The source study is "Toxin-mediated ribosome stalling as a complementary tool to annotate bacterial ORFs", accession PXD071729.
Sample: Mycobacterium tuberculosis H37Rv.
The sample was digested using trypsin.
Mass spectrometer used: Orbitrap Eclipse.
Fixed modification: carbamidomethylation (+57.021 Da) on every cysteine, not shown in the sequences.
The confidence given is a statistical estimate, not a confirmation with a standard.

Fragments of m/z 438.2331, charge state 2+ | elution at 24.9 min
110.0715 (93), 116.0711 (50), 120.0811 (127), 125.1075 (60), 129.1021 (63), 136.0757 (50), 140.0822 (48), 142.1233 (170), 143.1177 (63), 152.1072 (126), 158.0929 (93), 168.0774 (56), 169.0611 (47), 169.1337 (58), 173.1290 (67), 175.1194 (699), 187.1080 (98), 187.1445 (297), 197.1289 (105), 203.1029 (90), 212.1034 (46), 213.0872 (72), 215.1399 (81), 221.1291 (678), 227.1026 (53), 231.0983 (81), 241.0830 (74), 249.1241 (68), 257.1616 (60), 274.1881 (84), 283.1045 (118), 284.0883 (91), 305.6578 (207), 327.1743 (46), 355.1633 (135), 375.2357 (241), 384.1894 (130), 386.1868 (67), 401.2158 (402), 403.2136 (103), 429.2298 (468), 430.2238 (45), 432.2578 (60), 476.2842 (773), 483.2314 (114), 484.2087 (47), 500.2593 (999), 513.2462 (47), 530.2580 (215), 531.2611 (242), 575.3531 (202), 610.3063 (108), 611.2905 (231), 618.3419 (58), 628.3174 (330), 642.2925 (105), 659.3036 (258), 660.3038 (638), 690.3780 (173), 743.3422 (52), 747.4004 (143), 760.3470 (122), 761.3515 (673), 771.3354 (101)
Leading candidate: QGDVTTVR
Confidence in the match: firm, 99%
Mods: none | Chemical formula: C35H62N12O14 | Monoisotopic mass: 874.4508 Da | Precursor error: +0.9 ppm | Share of listed intensity explained: 29% | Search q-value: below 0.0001 | Order not fixed by the main ion series: none
Peak annotations:
ion	m/z
a_2	158.09
b_2-H2O	168.08
b_2-NH3	169.06
y_1	175.12
y_2-NH3	257.16
y_2	274.19
b_3-H2O	283.10
b_3-NH3	284.09
y_3	375.24
prec-H2O^2+	429.23
y_4	476.28
b_5-NH3	484.21
y_5	575.35
y_6	690.38
y_7	747.40